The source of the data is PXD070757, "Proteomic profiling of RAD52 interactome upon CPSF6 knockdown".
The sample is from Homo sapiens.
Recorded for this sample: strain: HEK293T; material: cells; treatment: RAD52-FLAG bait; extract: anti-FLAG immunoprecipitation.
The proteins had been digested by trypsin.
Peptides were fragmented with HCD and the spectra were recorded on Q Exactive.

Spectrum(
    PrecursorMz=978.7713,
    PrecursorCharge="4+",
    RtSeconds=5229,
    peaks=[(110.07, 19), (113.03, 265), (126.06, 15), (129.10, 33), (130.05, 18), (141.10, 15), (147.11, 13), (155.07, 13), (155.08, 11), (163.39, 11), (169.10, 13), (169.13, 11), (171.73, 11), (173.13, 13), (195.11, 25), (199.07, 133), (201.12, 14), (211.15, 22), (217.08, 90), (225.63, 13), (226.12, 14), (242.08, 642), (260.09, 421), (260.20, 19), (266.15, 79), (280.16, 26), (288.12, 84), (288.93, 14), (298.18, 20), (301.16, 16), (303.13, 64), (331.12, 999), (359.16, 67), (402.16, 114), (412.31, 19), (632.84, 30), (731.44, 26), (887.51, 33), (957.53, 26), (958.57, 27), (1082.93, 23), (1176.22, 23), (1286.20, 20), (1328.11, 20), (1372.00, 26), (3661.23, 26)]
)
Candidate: [+43.0058]-SEAAPPAPPVTHSTPVTVSEPLLEKDFLAGVTQELIK
Estimated probability: 0.30
Neutral mass: 3911.056 Da
Peak assignments: 110.07 -> Imm-H, 129.10 -> y1-H2O, 141.10 -> int(AP-CO), 147.11 -> y1, 169.10 -> int(AP), 173.13 -> int(VT-CO), 195.11 -> int(PP), 199.07 -> int(SE-H2O), 201.12 -> int(VT), 211.15 -> int(PL), 217.08 -> int(SE), 242.08 -> b2-H2O, 260.09 -> b2, 260.20 -> y2, 266.15 -> int(APP), 280.16 -> int(PVT-H2O), 298.18 -> int(PVT), 303.13 -> a3, 331.12 -> b3, 359.16 -> int(TQE), 402.16 -> b4, 731.44 -> y6, 887.51 -> y8, 958.57 -> y9